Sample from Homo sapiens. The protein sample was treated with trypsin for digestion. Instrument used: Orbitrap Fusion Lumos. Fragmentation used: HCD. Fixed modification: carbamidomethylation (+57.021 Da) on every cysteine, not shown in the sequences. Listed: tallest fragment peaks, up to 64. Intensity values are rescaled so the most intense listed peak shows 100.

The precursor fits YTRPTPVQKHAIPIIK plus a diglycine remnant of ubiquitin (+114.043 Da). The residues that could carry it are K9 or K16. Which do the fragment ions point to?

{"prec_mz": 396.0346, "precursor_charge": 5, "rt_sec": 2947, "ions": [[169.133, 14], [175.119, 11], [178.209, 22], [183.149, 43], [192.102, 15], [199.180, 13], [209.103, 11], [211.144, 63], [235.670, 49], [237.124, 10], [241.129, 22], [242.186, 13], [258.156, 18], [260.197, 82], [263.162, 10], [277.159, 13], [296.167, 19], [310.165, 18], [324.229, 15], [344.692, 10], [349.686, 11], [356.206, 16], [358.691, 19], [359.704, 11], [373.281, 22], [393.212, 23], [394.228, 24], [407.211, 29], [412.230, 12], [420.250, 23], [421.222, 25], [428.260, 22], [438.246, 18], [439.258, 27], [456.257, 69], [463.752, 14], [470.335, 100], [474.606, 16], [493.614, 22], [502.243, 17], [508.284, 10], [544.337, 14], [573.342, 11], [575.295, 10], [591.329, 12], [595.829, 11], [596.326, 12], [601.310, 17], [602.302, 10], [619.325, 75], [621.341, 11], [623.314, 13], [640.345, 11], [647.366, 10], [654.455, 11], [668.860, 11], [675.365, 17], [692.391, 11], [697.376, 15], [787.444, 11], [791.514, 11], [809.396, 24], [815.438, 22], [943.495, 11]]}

Position of the modification: K9. Written out: YTRPTPVQK(+114.04)HAIPIIK. Judged by y(4)^2 at 235.670, y(2) at 260.197 and y(4) at 470.335, the fit is to K9 and not to K16.

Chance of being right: 0.99
Matched peaks:
235.670: y(4)^2
237.124: a(2)
242.186: y(2)-H2O
260.197: y(2)
310.165: b(5)^2
324.229: internal IPI
349.686: b(6)-H2O^2
358.691: b(6)^2
373.281: y(3)
421.222: b(3)
456.257: internal TRPT
470.335: y(4)
591.329: a(5)
601.310: b(5)-H2O
602.302: b(5)-NH3
619.325: b(5)
654.455: y(6)
697.376: b(11)^2
787.444: a(7)
791.514: y(7)
815.438: b(7)
943.495: b(8)